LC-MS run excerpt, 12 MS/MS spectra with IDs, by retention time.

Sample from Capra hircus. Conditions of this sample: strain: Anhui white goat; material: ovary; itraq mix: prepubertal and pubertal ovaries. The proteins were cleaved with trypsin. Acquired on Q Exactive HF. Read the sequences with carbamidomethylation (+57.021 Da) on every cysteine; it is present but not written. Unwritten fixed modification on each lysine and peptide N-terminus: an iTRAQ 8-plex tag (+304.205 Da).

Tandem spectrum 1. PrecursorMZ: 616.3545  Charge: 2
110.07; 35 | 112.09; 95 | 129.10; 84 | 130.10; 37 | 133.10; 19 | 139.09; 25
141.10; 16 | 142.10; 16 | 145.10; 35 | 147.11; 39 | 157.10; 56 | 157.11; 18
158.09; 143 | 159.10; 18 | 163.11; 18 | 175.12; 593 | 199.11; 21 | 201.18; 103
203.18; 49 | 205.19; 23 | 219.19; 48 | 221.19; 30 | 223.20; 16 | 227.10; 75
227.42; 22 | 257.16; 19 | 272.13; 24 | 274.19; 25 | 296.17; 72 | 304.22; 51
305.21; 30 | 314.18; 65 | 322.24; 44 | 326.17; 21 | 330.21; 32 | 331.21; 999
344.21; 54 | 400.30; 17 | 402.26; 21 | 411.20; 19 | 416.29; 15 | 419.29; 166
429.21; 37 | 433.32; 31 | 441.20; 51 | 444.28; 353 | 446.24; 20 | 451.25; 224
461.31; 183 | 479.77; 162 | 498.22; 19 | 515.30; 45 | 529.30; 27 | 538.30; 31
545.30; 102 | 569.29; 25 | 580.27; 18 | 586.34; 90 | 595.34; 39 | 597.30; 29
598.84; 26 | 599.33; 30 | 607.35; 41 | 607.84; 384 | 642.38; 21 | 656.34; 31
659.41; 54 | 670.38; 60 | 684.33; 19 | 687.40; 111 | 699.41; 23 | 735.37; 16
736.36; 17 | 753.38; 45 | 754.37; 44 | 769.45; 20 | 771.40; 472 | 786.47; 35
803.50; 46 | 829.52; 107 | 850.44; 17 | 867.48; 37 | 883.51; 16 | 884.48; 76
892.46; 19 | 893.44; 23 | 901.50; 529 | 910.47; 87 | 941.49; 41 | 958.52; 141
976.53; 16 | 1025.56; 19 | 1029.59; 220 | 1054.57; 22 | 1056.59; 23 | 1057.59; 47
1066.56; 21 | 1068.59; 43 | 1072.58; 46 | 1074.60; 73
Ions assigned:
m/z 175.12: y1
m/z 274.19: y2
m/z 331.21: y3
m/z 446.24: y4
m/z 545.30: y5
m/z 771.40: y7
m/z 461.31: b1
m/z 687.40: b3
m/z 786.47: b4
m/z 901.50: b5
m/z 451.25: b5^2+
m/z 958.52: b6
m/z 479.77: b6^2+
m/z 1057.59: b7
m/z 529.30: b7^2+
m/z 158.09: y1-17
m/z 257.16: y2-17
m/z 314.18: y3-17
m/z 429.21: y4-17
m/z 656.34: y6-18
m/z 753.38: y7-18
m/z 754.37: y7-17
m/z 670.38: b3-17
m/z 769.45: b4-17
m/z 884.48: b5-17
m/z 941.49: b6-17
m/z 433.32: a1
m/z 659.41: a3
m/z 1029.59: a7
m/z 607.35: prec-18^2+
m/z 607.84: prec-17^2+
m/z 129.10: int(GV-28)
m/z 157.10: int(GV)
m/z 199.11: int(PE-28)
m/z 227.10: int(PE)
m/z 272.13: int(VDG)
m/z 326.17: int(PEV)
m/z 441.20: int(PEVD)
m/z 498.22: int(PEVDG)
m/z 112.09: imm(R-17)
Shortlist: {"RPEVDGVR": "99%"}

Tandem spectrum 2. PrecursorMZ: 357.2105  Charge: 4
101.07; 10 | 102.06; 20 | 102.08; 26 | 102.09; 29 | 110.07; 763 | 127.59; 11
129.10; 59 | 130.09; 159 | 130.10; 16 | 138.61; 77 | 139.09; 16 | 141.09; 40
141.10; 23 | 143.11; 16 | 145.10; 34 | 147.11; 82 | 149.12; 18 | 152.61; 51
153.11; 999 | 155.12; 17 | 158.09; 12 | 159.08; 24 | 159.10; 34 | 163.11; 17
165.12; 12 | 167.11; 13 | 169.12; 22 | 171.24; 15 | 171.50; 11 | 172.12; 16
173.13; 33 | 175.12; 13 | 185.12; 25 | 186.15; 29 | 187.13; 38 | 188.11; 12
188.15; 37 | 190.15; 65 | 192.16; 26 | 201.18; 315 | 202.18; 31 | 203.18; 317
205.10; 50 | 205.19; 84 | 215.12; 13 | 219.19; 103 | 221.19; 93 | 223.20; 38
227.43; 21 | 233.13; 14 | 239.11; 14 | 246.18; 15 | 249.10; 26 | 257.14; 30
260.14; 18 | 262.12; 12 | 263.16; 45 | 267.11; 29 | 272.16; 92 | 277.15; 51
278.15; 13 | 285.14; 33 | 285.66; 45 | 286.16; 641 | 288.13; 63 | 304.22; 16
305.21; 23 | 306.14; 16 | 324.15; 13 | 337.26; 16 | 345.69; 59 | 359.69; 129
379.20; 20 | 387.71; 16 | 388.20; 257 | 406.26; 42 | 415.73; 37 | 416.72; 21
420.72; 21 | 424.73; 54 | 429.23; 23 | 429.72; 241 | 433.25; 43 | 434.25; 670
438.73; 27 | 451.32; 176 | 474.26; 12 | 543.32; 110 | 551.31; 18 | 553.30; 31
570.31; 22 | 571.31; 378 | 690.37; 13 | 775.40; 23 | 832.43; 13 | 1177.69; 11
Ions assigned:
m/z 451.32: y1
m/z 434.25: b1
m/z 571.31: b2
m/z 286.16: b2^2+
m/z 359.69: b3^2+
m/z 775.40: b4
m/z 388.20: b4^2+
m/z 438.73: b5^2+
m/z 553.30: b2-18
m/z 277.15: b2-18^2+
m/z 379.20: b4-18^2+
m/z 429.72: b5-18^2+
m/z 406.26: a1
m/z 543.32: a2
m/z 159.08: int(GT)
m/z 205.10: int(FG)
m/z 257.14: int(HF-28)
m/z 285.14: int(HF)
m/z 288.13: int(FGT-18)
m/z 306.14: int(FGT)
m/z 102.06: imm(E)
m/z 110.07: imm(H)
m/z 305.21: intact tag
Shortlist: {"EHFGTVK": "95%"}

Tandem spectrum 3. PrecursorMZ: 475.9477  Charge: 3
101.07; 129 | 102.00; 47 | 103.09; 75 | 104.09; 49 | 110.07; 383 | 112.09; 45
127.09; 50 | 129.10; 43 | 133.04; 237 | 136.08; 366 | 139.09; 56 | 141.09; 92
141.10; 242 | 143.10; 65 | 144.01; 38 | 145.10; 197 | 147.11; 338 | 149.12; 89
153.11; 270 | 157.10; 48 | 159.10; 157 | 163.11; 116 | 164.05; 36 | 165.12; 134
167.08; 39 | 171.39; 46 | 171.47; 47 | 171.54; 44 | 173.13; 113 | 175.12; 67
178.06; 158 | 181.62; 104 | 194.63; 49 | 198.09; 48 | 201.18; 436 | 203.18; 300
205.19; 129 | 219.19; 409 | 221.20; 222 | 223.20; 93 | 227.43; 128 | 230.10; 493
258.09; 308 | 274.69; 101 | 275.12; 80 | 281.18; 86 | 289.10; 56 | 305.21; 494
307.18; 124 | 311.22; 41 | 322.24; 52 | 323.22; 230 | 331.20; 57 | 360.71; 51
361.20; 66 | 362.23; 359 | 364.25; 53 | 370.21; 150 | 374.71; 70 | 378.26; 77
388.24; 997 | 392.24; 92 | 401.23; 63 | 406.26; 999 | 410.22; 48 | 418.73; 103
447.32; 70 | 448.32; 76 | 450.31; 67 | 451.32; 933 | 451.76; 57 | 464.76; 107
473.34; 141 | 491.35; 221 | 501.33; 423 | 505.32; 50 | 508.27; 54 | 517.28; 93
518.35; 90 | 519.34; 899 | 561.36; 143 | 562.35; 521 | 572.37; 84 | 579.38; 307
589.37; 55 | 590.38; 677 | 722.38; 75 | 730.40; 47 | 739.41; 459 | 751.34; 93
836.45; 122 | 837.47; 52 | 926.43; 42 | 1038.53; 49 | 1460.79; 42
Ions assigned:
m/z 451.32: y1
m/z 579.38: y2
m/z 739.41: y3
m/z 370.21: y3^2+
m/z 836.45: y4
m/z 418.73: y4^2+
m/z 406.26: b1
m/z 519.34: b2
m/z 590.38: b3
m/z 562.35: y2-17
m/z 722.38: y3-17
m/z 410.22: y4-17^2+
m/z 501.33: b2-18
m/z 572.37: b3-18
m/z 378.26: a1
m/z 491.35: a2
m/z 101.07: imm(Q)
m/z 133.04: imm(C(cam))
m/z 305.21: intact tag
Shortlist: {"TIAPCQK": "99%"}

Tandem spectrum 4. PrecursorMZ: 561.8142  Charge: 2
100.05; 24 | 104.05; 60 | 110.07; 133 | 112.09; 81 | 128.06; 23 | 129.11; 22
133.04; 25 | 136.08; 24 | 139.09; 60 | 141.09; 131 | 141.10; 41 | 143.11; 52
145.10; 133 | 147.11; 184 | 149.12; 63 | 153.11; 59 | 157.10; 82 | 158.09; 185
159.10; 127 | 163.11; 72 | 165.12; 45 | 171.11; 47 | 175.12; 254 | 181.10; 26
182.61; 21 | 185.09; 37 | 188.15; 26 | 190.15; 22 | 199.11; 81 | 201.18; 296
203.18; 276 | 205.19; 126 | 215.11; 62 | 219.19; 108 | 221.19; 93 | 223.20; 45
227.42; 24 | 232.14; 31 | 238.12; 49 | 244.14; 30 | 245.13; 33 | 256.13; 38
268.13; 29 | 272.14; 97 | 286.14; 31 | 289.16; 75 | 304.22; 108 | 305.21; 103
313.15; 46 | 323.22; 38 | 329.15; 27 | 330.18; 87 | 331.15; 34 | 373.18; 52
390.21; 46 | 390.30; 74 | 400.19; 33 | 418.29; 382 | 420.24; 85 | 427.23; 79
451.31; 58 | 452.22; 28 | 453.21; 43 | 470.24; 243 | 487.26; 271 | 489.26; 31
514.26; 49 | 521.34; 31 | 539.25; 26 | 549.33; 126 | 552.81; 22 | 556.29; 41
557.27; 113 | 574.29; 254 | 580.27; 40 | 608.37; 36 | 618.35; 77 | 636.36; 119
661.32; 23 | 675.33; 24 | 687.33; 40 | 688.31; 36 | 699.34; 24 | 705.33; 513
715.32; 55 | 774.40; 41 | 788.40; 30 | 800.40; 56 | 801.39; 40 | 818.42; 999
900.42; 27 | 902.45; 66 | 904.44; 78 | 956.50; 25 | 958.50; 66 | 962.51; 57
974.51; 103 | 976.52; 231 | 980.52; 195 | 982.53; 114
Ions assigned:
m/z 175.12: y1
m/z 232.14: y2
m/z 289.16: y3
m/z 390.21: y4
m/z 487.26: y5
m/z 244.14: y5^2+
m/z 574.29: y6
m/z 705.33: y7
m/z 418.29: b1
m/z 549.33: b2
m/z 636.36: b3
m/z 158.09: y1-17
m/z 215.11: y2-17
m/z 272.14: y3-17
m/z 373.18: y4-17
m/z 470.24: y5-17
m/z 556.29: y6-18
m/z 557.27: y6-17
m/z 687.33: y7-18
m/z 688.31: y7-17
m/z 618.35: b3-18
m/z 390.30: a1
m/z 521.34: a2
m/z 608.37: a3
m/z 552.81: prec-18^2+
m/z 238.12: int(PTG-18)
m/z 256.13: int(PTG)
m/z 268.13: int(SPT-18)
m/z 286.14: int(SPT)
m/z 313.15: int(PTGG)
m/z 104.05: imm(M)
m/z 112.09: imm(R-17)
m/z 129.11: imm(R)
Shortlist: {"LMSPTGGR": "99%"}

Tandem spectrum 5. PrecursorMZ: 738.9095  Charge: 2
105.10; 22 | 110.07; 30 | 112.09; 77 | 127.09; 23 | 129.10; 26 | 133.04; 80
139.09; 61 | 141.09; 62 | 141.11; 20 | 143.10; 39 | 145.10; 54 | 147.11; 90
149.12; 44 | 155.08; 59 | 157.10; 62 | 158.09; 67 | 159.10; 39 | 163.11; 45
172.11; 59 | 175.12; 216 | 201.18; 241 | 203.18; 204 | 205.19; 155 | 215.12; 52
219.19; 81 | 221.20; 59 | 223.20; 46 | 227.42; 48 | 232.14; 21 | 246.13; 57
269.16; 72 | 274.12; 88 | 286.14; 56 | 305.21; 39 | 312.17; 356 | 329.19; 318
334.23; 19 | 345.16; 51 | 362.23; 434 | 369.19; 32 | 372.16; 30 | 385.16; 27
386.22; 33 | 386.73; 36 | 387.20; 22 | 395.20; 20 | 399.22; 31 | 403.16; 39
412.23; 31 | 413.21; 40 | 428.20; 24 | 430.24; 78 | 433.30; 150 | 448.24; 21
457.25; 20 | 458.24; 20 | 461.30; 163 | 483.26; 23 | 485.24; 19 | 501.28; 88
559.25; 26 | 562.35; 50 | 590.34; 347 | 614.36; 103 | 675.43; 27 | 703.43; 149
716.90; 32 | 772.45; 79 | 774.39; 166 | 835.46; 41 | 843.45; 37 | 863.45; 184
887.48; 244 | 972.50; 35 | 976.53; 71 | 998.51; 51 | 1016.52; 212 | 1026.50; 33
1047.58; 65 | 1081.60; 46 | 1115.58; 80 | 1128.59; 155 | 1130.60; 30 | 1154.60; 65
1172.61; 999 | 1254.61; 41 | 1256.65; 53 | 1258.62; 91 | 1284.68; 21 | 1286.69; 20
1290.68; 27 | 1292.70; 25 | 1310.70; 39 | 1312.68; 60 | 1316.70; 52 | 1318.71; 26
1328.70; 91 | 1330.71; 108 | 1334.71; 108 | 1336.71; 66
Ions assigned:
m/z 175.12: y1
m/z 232.14: y2
m/z 329.19: y3
m/z 430.24: y4
m/z 501.28: y5
m/z 614.36: y6
m/z 774.39: y7
m/z 887.48: y8
m/z 1016.52: y9
m/z 1115.58: y10
m/z 362.23: b1
m/z 461.30: b2
m/z 590.34: b3
m/z 703.43: b4
m/z 863.45: b5
m/z 976.53: b6
m/z 1047.58: b7
m/z 158.09: y1-17
m/z 215.12: y2-17
m/z 312.17: y3-17
m/z 412.23: y4-18
m/z 413.21: y4-17
m/z 998.51: y9-18
m/z 1130.60: b8-18
m/z 1284.68: b10-18
m/z 334.23: a1
m/z 433.30: a2
m/z 562.35: a3
m/z 835.46: a5
m/z 127.09: int(PG-28)
m/z 155.08: int(PG)
m/z 246.13: int(IC-28)
m/z 274.12: int(IC)
m/z 345.16: int(CIA)
m/z 385.16: int(EIC-18)
m/z 387.20: int(ICI)
m/z 403.16: int(EIC)
m/z 458.24: int(ICIA)
m/z 112.09: imm(R-17)
m/z 133.04: imm(C(cam))
Shortlist: {"GVEICIATPGR": "99%"}

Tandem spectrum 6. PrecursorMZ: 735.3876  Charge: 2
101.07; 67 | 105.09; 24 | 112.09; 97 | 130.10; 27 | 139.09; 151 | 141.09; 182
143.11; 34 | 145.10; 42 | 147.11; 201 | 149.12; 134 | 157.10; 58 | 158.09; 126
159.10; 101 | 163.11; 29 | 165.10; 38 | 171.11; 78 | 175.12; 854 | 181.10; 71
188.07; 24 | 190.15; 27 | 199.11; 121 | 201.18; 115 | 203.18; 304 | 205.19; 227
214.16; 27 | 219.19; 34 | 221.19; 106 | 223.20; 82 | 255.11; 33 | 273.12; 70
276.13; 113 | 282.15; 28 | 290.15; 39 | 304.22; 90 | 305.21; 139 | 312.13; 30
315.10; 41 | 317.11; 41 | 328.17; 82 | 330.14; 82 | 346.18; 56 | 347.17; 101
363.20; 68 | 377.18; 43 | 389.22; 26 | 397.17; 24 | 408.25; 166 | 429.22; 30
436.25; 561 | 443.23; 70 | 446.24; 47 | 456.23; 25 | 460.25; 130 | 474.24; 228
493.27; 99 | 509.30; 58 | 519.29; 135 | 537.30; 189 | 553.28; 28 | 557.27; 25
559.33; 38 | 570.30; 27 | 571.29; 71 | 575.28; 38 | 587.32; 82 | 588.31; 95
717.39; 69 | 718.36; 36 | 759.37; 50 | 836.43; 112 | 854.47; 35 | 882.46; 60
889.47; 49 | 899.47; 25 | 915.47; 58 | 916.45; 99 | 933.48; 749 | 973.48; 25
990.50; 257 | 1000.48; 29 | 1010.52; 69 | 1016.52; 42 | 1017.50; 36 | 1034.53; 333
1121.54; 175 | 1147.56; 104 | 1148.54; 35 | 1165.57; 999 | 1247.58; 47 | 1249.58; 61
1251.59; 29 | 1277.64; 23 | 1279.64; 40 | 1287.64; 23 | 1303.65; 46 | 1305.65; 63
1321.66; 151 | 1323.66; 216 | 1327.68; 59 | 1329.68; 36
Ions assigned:
m/z 175.12: y1
m/z 290.15: y2
m/z 347.17: y3
m/z 460.25: y4
m/z 588.31: y5
m/z 836.43: y7
m/z 933.48: y8
m/z 1034.53: y9
m/z 436.25: b1
m/z 537.30: b2
m/z 882.46: b5
m/z 1010.52: b6
m/z 158.09: y1-17
m/z 273.12: y2-17
m/z 330.14: y3-17
m/z 443.23: y4-17
m/z 570.30: y5-18
m/z 571.29: y5-17
m/z 718.36: y6-17
m/z 915.47: y8-18
m/z 916.45: y8-17
m/z 1016.52: y9-18
m/z 1017.50: y9-17
m/z 519.29: b2-18
m/z 717.39: b4-18
m/z 1277.64: b9-18
m/z 408.25: a1
m/z 509.30: a2
m/z 171.11: int(LG)
m/z 181.10: int(TP-18)
m/z 199.11: int(TP)
m/z 276.13: int(FQ)
m/z 328.17: int(PTF-18)
m/z 346.18: int(PTF)
m/z 377.18: int(TFQ)
m/z 389.22: int(FQL)
m/z 446.24: int(FQLG)
m/z 474.24: int(PTFQ)
m/z 587.32: int(PTFQL)
m/z 101.07: imm(Q)
m/z 112.09: imm(R-17)
Shortlist: {"MTPTFQLGDR": "99%"}

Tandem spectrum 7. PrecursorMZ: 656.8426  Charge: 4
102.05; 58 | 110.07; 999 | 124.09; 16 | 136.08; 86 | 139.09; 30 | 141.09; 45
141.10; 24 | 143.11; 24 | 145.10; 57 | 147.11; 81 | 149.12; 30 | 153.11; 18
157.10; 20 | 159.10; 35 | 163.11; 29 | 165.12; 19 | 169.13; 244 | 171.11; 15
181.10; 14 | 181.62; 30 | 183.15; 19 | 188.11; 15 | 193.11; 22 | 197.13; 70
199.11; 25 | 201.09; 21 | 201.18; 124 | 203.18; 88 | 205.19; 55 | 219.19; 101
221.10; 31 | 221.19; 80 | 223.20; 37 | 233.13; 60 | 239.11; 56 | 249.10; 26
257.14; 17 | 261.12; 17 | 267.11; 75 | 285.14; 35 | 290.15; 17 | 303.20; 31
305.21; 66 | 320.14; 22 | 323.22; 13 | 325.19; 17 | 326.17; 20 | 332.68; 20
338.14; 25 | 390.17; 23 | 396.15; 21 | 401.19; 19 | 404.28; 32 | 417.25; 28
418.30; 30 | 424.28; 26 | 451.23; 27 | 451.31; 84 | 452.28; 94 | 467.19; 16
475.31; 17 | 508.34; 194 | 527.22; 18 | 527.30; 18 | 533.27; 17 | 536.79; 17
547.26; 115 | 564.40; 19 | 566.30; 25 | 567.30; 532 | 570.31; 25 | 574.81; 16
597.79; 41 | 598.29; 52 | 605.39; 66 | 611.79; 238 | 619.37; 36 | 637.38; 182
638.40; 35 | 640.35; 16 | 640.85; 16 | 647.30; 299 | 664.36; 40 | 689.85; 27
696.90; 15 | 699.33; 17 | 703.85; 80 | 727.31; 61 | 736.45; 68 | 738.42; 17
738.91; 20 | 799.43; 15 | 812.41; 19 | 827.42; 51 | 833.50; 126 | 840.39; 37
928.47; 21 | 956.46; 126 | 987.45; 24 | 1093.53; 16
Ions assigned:
m/z 451.31: y1
m/z 508.34: y2
m/z 637.38: y3
m/z 736.45: y4
m/z 833.50: y5
m/z 417.25: y5^2+
m/z 452.28: b1
m/z 567.30: b2
m/z 664.36: b3
m/z 827.42: b4
m/z 956.46: b5
m/z 1093.53: b6
m/z 547.26: b6^2+
m/z 611.79: b7^2+
m/z 647.30: b8^2+
m/z 703.85: b9^2+
m/z 619.37: y3-18
m/z 527.30: y7-18^2+
m/z 424.28: a1
m/z 799.43: a4
m/z 928.47: a5
m/z 169.13: int(PV-28)
m/z 171.11: int(TP-28)
m/z 181.10: int(TP-18)
m/z 197.13: int(PV)
m/z 199.11: int(TP)
m/z 201.09: int(EA)
m/z 221.10: int(HT-18)
m/z 233.13: int(PY-28)
m/z 239.11: int(HT)
m/z 249.10: int(EH-18)
m/z 257.14: int(FH-28)
m/z 261.12: int(PY)
m/z 267.11: int(EH)
m/z 285.14: int(FH)
m/z 320.14: int(HEA-18)
m/z 326.17: int(PVE)
m/z 338.14: int(HEA)
m/z 390.17: int(PYE)
m/z 396.15: int(EHE)
m/z 451.23: int(HEAL)
m/z 527.22: int(PYEH)
m/z 102.05: imm(E)
m/z 110.07: imm(H)
m/z 136.08: imm(Y)
Shortlist: {"FDPYEHEALFHTPVEGK": "99%"}

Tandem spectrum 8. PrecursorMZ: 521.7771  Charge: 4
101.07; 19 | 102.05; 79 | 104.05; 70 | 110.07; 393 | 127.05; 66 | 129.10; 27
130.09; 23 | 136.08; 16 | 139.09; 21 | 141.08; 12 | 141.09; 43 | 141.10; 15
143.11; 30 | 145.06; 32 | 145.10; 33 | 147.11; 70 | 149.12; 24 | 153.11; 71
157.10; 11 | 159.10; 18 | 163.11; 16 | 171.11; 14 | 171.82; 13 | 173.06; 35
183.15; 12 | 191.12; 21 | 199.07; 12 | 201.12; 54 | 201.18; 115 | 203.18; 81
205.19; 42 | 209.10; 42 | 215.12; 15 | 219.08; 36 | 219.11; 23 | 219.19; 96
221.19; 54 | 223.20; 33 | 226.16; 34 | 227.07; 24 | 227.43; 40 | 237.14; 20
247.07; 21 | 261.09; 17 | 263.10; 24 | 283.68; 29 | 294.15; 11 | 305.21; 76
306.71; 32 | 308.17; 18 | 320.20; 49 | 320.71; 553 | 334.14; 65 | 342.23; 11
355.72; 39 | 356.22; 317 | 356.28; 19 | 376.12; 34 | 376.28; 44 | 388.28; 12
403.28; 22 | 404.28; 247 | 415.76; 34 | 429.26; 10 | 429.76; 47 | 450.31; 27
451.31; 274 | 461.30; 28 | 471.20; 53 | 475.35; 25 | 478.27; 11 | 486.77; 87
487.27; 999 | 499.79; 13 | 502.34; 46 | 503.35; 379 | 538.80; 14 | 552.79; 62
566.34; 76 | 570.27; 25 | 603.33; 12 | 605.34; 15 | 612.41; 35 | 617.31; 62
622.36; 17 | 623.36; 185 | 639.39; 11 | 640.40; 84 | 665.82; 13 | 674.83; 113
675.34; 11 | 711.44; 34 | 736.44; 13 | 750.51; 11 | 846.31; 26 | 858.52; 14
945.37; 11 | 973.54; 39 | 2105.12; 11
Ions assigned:
m/z 451.31: y1
m/z 226.16: y1^2+
m/z 566.34: y2
m/z 283.68: y2^2+
m/z 623.36: y3
m/z 736.44: y4
m/z 404.28: b1
m/z 503.35: b2
m/z 640.40: b3
m/z 320.71: b3^2+
m/z 711.44: b4
m/z 356.22: b4^2+
m/z 858.52: b5
m/z 429.76: b5^2+
m/z 973.54: b6
m/z 487.27: b6^2+
m/z 552.79: b7^2+
m/z 617.31: b8^2+
m/z 674.83: b9^2+
m/z 605.34: y3-18
m/z 478.27: b6-18^2+
m/z 665.82: b9-18^2+
m/z 376.28: a1
m/z 475.35: a2
m/z 612.41: a3
m/z 145.06: int(GD-28)
m/z 171.11: int(LG)
m/z 173.06: int(GD)
m/z 219.08: int(DM-28)
m/z 237.14: int(VH)
m/z 247.07: int(DM)
m/z 263.10: int(FD)
m/z 102.05: imm(E)
m/z 104.05: imm(M)
m/z 110.07: imm(H)
m/z 305.21: intact tag
Shortlist: {"VVHAFDMEDLGDK": "99%"}

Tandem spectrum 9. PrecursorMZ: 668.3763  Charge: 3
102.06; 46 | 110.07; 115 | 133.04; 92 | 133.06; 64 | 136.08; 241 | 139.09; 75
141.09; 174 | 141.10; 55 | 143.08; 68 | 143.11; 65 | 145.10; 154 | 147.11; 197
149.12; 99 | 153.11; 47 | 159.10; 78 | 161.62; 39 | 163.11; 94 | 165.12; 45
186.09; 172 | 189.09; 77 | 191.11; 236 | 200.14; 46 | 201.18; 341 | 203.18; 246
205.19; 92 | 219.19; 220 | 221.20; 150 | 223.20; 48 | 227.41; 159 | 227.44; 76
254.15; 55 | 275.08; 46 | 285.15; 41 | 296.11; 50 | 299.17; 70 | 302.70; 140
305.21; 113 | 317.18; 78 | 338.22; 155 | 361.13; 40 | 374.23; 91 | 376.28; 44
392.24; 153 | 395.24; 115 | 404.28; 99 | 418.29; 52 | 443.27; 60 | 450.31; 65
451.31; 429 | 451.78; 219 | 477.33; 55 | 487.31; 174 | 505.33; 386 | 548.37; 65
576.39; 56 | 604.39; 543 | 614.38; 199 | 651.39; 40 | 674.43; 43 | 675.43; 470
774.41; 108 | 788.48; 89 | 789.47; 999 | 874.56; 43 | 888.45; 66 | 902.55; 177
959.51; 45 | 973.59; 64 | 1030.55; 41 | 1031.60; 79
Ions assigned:
m/z 451.31: y1
m/z 614.38: y2
m/z 774.41: y3
m/z 888.45: y4
m/z 392.24: b1
m/z 505.33: b2
m/z 604.39: b3
m/z 675.43: b4
m/z 789.47: b5
m/z 902.55: b6
m/z 973.59: b7
m/z 487.31: b2-18
m/z 477.33: a2
m/z 874.56: a6
m/z 143.08: int(AA)
m/z 186.09: int(AN)
m/z 275.08: int(NC)
m/z 285.15: int(VAN)
m/z 299.17: int(ANL)
m/z 133.04: imm(C(cam))
m/z 136.08: imm(Y)
m/z 305.21: intact tag
Shortlist: {"SLVANLAAANCYK": "99%"}

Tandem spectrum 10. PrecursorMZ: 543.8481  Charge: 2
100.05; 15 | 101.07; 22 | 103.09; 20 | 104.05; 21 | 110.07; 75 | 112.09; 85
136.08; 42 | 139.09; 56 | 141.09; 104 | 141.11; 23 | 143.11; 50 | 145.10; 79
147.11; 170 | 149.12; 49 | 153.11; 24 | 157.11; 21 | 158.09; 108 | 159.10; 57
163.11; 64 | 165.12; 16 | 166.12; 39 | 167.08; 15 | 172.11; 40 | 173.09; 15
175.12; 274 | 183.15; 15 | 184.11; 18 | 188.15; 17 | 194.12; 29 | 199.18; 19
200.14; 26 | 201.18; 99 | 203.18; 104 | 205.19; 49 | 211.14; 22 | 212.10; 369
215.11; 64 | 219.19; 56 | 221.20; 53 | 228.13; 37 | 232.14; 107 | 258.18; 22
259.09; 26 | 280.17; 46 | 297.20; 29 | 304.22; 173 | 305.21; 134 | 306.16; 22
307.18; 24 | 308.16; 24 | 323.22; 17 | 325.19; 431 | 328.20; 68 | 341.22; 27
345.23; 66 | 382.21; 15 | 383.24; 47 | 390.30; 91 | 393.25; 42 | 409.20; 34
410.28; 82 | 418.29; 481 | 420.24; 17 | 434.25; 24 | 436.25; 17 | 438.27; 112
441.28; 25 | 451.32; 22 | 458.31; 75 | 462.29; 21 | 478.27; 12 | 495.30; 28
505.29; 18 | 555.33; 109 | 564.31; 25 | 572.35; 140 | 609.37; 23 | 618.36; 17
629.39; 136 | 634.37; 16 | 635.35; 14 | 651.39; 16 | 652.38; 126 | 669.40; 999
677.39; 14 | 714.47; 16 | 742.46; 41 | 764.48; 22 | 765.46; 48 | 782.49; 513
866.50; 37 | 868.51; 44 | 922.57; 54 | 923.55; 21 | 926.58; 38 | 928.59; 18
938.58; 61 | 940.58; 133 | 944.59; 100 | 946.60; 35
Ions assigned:
m/z 175.12: y1
m/z 232.14: y2
m/z 345.23: y3
m/z 458.31: y4
m/z 572.35: y5
m/z 669.40: y6
m/z 418.29: b1
m/z 629.39: b3
m/z 742.46: b4
m/z 157.11: y1-18
m/z 158.09: y1-17
m/z 215.11: y2-17
m/z 328.20: y3-17
m/z 441.28: y4-17
m/z 555.33: y5-17
m/z 652.38: y6-17
m/z 390.30: a1
m/z 325.19: int(PNL)
m/z 341.22: int(NLL)
m/z 438.27: int(PNLL)
m/z 112.09: imm(R-17)
Shortlist: {"LPNLLGR": "99%"}

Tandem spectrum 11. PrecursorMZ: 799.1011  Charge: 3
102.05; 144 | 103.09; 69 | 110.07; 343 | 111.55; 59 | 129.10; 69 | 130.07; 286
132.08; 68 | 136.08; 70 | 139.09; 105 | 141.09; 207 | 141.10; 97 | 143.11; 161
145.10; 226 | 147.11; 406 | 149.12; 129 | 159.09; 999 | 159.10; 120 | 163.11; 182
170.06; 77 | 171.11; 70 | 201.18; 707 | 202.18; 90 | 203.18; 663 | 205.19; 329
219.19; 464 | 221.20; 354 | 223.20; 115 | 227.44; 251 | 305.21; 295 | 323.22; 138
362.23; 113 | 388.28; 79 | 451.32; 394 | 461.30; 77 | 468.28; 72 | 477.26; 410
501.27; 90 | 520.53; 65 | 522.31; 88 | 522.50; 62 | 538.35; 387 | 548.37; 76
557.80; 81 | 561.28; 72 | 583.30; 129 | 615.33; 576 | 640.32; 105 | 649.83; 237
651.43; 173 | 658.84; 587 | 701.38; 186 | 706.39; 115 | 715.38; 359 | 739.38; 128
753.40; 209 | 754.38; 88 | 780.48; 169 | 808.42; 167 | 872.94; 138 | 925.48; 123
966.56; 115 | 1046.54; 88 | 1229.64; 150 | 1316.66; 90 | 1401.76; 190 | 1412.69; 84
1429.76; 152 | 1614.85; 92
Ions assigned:
m/z 451.32: y1
m/z 538.35: y2
m/z 651.43: y3
m/z 780.48: y4
m/z 966.56: y5
m/z 362.23: b1
m/z 477.26: b2
m/z 501.27: b7^2+
m/z 1229.64: b9
m/z 615.33: b9^2+
m/z 1316.66: b10
m/z 658.84: b10^2+
m/z 1429.76: b11
m/z 715.38: b11^2+
m/z 808.42: b12^2+
m/z 872.94: b13^2+
m/z 649.83: b10-18^2+
m/z 706.39: b11-18^2+
m/z 1401.76: a11
m/z 102.05: imm(E)
m/z 159.09: imm(W)
m/z 305.21: intact tag
Shortlist: {"GDARPAEIDSLWEISK": "99%"}

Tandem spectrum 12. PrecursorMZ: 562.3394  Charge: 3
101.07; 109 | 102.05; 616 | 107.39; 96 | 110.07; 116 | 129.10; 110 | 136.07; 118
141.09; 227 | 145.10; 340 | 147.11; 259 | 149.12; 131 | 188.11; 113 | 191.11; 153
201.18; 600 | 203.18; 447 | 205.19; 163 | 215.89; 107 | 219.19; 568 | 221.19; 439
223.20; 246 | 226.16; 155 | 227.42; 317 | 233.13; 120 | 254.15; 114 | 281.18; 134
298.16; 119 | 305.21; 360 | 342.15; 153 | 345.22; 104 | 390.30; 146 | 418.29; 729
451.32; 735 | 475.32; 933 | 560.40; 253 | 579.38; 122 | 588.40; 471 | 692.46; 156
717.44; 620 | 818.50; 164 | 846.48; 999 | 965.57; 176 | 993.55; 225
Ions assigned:
m/z 451.32: y1
m/z 579.38: y2
m/z 692.46: y3
m/z 418.29: b1
m/z 475.32: b2
m/z 588.40: b3
m/z 717.44: b4
m/z 846.48: b5
m/z 993.55: b6
m/z 390.30: a1
m/z 560.40: a3
m/z 101.07: imm(Q)
m/z 102.05: imm(E)
m/z 305.21: intact tag
Shortlist: {"LGLEEFLQK": "99%"}